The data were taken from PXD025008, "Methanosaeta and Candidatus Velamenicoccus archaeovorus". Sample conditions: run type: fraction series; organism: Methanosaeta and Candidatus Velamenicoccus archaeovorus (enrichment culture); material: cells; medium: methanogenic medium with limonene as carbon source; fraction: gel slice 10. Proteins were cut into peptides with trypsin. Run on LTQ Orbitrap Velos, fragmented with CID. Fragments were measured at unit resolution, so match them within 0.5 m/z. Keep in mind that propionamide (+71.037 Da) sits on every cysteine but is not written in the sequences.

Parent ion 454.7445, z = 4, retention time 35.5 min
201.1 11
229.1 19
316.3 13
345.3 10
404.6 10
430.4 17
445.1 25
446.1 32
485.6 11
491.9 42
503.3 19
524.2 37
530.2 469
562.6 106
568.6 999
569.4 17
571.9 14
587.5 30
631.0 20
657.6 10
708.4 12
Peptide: IDDNTRIEIDKSAIGR
Confidence in the match: 90%
Formula: C75H130N24O28
Calculated mass: 1814.9486 Da
Mass error: +0.1 ppm
Matched intensity: 84%
Bonds covered: 3 of 15
Neutral mass: 1814.949 Da
Order taken from the database: N4-R16
Fragment ions: y13^3 (491.9); y14^3 (530.2); y15-H2O^3 (562.6); y15^3 (568.6)